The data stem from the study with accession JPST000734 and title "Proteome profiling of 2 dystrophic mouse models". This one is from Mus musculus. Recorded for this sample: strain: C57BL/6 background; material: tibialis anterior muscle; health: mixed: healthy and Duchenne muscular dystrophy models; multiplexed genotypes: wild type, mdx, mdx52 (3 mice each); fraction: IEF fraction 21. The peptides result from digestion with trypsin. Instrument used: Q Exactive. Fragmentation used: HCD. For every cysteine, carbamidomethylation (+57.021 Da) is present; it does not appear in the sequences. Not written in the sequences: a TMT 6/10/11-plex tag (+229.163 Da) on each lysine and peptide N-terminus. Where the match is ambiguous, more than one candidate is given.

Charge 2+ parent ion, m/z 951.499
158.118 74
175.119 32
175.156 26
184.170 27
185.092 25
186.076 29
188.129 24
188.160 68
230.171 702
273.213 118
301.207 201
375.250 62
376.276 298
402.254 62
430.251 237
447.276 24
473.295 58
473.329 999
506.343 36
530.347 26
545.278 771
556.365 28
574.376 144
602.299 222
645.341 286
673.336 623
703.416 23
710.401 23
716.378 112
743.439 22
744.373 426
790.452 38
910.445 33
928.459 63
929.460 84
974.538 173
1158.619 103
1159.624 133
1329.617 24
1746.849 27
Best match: AEDGAAPSPSSETPK (0.99)
PTMs: only the fixed ones | Molecular formula: C75[13C]8H134N18[15N]2O30 | Theoretical neutral mass: 1900.9784 Da | Cleavages seen: 12 of 14 | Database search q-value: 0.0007 | Protein: Myristoylated alanine-rich C-kinase substrate (Marcks, P26645) | Residues: 131-145 | Species: Mus musculus | Order not shown by the fragments: P7-S8, P9-S10
Annotation:
158.118 74 ?
175.119 32 ?
175.156 26 ?
184.170 27 ?
185.092 25 internal-PS
186.076 29 ?
188.129 24 ?
188.160 68 ?
230.171 702 tag ion
273.213 118 a1
301.207 201 b1
375.250 62 ?
376.276 298 y1
402.254 62 a2
430.251 237 b2
447.276 24 ?
473.295 58 ?
473.329 999 y2
506.343 36 ?
530.347 26 ?
545.278 771 b3
556.365 28 y3-H2O
574.376 144 y3
602.299 222 b4
645.341 286 a5
673.336 623 b5
703.416 23 y4
710.401 23 ?
716.378 112 a6
743.439 22 ?
744.373 426 b6
790.452 38 y5
910.445 33 b8-H2O
928.459 63 b8
929.460 84 ?
974.538 173 y7
1158.619 103 y9
1159.624 133 y9 13C
1329.617 24 ?
1746.849 27 ?